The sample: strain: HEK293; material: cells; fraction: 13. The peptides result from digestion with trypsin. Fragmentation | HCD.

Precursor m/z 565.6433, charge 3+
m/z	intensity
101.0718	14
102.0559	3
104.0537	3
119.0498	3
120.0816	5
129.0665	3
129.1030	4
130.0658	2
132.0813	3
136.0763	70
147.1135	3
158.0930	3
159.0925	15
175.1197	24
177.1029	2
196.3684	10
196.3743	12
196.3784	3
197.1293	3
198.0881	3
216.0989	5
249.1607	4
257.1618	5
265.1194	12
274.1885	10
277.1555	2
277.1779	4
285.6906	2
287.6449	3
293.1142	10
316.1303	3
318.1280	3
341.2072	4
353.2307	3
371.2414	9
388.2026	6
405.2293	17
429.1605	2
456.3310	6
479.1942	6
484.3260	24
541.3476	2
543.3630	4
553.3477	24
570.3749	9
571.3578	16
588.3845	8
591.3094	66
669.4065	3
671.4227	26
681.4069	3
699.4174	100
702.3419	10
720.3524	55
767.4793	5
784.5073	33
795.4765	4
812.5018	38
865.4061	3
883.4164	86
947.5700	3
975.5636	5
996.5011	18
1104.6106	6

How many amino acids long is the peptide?
13 residues long.

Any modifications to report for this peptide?
No modifications to list.

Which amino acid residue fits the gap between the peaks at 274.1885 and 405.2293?
The distance between the peaks is 131.0408, which fits the residue mass of methionine (M), 131.0405.

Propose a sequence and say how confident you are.
RLTLSQIYEWMVR
Chance of being right: 99%

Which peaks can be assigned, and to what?
101.07 [imm Q]; 102.06 [imm E]; 104.05 [imm M]; 136.08 [imm Y]; 158.09 [y1-17]; 159.09 [imm W]; 175.12 [y1]; 198.09 [internal SQ-18]; 216.10 [internal SQ]; 249.16 [internal IY-28]; 257.16 [y2-17]; 265.12 [internal YE-28]; 274.19 [y2]; 277.16 [internal IY]; 277.18 [b5-18^2+]; 287.64 [y4-17^2+]; 293.11 [internal YE]; 316.13 [internal EW]; 318.13 [internal WM]; 341.21 [b6-18^2+]; 353.23 [b3-18]; 371.24 [b3]; 388.20 [y3-17]; 405.23 [y3]; 456.33 [a4]; 479.19 [internal YEW]; 484.33 [b4]; 543.36 [a5]; 553.35 [b5-18]; 571.36 [b5]; 591.31 [y4]; 671.42 [a6]; 681.41 [b6-18]; 699.42 [b6]; 702.34 [y5-18]; 720.35 [y5]; 784.51 [a7]; 795.48 [b7-17]; 812.50 [b7]; 865.41 [y6-18]; 883.42 [y6]; 947.57 [a8]; 975.56 [b8]; 996.50 [y7]; 1104.61 [b9]

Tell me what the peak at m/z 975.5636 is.
At m/z 975.5636: b8, corresponding to the first 8 residues (RLTLSQIY), charge 1+.